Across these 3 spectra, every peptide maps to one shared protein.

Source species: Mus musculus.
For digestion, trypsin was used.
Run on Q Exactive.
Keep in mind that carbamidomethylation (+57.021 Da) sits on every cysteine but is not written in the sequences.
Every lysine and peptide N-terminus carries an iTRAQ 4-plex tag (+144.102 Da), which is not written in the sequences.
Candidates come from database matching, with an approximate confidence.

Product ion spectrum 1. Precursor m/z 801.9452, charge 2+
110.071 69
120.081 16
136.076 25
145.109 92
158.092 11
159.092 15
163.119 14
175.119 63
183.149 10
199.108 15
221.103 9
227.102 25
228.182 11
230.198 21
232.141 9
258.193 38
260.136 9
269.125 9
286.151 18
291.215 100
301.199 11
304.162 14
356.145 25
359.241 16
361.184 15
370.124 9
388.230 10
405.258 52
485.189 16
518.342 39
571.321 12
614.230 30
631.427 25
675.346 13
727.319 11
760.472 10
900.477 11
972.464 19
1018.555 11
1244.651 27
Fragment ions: 291.215 = y1 +K, 405.258 = y2 +N, 518.342 = y3 +L, 631.427 = y4 +I, 760.472 = y5 +E, 1018.555 = y7 +EE, 1244.651 = y9 +PE, 258.193 = b1 +L, 359.241 = b2 +T, 972.464 = b7, 388.230 = y2-NH3, 230.198 = a1, 356.145 = PEE internal, 485.189 = PEEE internal, 614.230 = PEEEE internal, 727.319 = PEEEEI internal, 145.109 = intact tag
Peptide: LTPEEEEILNK
ID confidence: high, 99%

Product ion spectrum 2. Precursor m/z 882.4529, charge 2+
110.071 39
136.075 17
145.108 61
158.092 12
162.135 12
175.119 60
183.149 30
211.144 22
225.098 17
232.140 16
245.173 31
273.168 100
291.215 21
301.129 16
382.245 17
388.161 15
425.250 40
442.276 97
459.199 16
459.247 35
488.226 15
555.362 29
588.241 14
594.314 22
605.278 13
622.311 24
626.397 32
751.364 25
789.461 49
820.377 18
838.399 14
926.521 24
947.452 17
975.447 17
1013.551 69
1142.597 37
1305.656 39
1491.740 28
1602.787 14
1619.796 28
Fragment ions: 175.119 = y1 +R, 232.140 = y2 +G, 442.276 = y4 +PL, 555.362 = y5 +L, 626.397 = y6 +A, 789.461 = y7 +Y, 926.521 = y8 +H, 1013.551 = y9 +S, 1142.597 = y10 +E, 1305.656 = y11 +Y, 1491.740 = y12 +W, 273.168 = b1 +Q, 459.247 = b2 +W, 622.311 = b3 +Y, 975.447 = b6 +ESH, 488.226 = b6++, 605.278 = b8++ +YA, 158.092 = y1-NH3, 425.250 = y4-NH3, 820.377 = b5-H2O, 245.173 = a1, 594.314 = a3, 947.452 = a6, 183.149 = LP-CO internal, 211.144 = LP internal, 225.098 = SH internal, 301.129 = HY internal, 388.161 = SHY internal, 459.199 = SHYA internal, 110.071 = immonium H, 136.075 = immonium Y, 145.108 = intact tag
Peptide: QWYESHYALPLGR
ID confidence: high, 99%

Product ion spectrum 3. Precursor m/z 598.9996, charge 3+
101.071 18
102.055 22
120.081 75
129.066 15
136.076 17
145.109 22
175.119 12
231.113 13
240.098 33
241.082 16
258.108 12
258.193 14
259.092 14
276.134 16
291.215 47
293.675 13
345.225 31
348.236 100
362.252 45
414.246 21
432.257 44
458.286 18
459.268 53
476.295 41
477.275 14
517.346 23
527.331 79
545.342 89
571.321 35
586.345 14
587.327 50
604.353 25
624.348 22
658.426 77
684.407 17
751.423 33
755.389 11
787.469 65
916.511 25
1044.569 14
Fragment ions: 291.215 = y1 +K, 348.236 = y2 +G, 476.295 = y3 +Q, 604.353 = y4 +Q, 751.423 = y5 +F, 258.193 = b1 +I, 345.225 = b2 +S, 432.257 = b3 +S, 545.342 = b4 +L, 658.426 = b5 +L, 787.469 = b6 +E, 916.511 = b7 +E, 1044.569 = b8 +Q, 458.286 = y3-H2O, 459.268 = y3-NH3, 586.345 = y4-H2O, 587.327 = y4-NH3, 414.246 = b3-H2O, 527.331 = b4-H2O, 517.346 = a4, 240.098 = EQ-H2O internal, 241.082 = EE-H2O internal, 258.108 = EQ internal, 259.092 = EE internal, 276.134 = QF internal, 101.071 = immonium Q, 102.055 = immonium E, 120.081 = immonium F, 145.109 = intact tag
Peptide: ISSLLEEQFQQGK
ID confidence: high, 99%

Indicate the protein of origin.
Small ribosomal subunit protein eS8 (Rps8, P62242).

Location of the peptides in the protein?
QWYESHYALPLGR (111-123), LTPEEEEILNK (129-139), ISSLLEEQFQQGK (158-170).

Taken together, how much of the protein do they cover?
37/208 residues (18%).